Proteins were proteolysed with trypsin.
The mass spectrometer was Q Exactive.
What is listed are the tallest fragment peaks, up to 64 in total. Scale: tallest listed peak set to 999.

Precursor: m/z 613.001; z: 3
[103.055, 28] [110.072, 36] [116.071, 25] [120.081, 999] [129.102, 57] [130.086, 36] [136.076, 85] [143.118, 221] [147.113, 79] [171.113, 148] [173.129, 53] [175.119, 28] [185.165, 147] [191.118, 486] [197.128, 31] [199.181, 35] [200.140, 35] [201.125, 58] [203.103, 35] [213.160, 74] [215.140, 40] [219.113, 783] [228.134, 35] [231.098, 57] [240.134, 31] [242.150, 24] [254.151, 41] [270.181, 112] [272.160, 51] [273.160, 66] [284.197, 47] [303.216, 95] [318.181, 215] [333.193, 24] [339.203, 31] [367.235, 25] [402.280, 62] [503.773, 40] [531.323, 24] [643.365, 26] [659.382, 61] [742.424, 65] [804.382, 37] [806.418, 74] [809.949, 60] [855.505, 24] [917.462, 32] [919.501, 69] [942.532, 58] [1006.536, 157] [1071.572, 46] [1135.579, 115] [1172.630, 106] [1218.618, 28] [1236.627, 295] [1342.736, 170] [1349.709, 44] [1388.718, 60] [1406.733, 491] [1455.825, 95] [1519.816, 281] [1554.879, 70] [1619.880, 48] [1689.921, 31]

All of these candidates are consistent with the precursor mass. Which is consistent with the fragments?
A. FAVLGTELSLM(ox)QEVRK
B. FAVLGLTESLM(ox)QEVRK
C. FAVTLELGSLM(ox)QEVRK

B

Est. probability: 0.99
What each peak is:
  147.113 y1
  303.216 y2
  402.280 y3
  531.323 y4
  659.382 y5
  806.418 y6
  919.501 y7
  1006.536 y8
  503.773 y8^2
  1135.579 y9
  1236.627 y10
  1349.709 y11
  1406.733 y12
  1519.816 y13
  809.949 y14^2
  1689.921 y15
  219.113 b2
  318.181 b3
  129.102 y1-18
  130.086 y1-17
  742.424 y6-64
  855.505 y7-64
  942.532 y8-64
  1172.630 y10-64
  1218.618 y10-18
  1342.736 y12-64
  1388.718 y12-18
  1455.825 y13-64
  1554.879 y14-64
  191.118 a2
  143.118 AV-28 internal
  171.113 AV internal
  173.129 SL-28 internal
  185.165 VL-28 internal
  197.128 LT-18 internal
  201.125 SL internal
  203.103 TE-28 internal
  213.160 VL internal
  215.140 LT internal
  231.098 TE internal
  254.151 GLT-18 internal
  270.181 VLG internal
  272.160 GLT internal
  284.197 AVL internal
  120.081 immonium F